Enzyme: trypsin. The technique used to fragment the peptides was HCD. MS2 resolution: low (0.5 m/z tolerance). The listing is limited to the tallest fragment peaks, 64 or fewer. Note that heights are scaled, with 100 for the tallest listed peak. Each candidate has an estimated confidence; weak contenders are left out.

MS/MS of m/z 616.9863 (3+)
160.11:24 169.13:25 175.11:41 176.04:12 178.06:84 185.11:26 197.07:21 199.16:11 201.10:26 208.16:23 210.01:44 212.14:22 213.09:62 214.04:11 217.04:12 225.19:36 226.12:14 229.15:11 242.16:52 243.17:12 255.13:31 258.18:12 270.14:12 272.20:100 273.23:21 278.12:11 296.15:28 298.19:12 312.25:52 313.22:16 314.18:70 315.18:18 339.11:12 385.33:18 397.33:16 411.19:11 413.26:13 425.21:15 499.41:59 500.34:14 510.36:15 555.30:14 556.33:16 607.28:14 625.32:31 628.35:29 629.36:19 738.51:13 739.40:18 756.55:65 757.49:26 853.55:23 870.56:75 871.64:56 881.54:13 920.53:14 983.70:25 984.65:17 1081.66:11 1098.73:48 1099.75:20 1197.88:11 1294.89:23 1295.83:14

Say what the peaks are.
175.11 y1 +R | 272.20 y2 +P | 385.33 y3 +I | 499.41 y4 +N | 628.35 y5 +E | 756.55 y6 +Q | 870.56 y7 +N | 983.70 y8 +I | 1098.73 y9 +D | 1197.88 y10 +V | 1294.89 y11 +P | 242.16 b2 +LQ | 555.30 b5 +PDT | 738.51 y6-H2O | 739.40 y6-NH3 | 853.55 y7-NH3 | 225.19 b2-NH3 | 500.34 y4 13C | 757.49 y6 13C | 984.65 y8 13C | 1099.75 y9 13C | 1295.83 y11 13C

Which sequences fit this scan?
{"LQPDTPVDINQENIPR": "confident, 99%"}

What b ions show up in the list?
b2 and b5.

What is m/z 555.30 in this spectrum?
The annotation at m/z 555.30 is b5, which stands for the first 5 residues (LQPDT), charge 1+.

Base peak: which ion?
What appears at m/z 272.20 is y2, namely the last 2 residues (PR), charge 1+.

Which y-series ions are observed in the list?
y1, y2, y3, y4, y5, y6, y7, y8, y9, y10 and y11.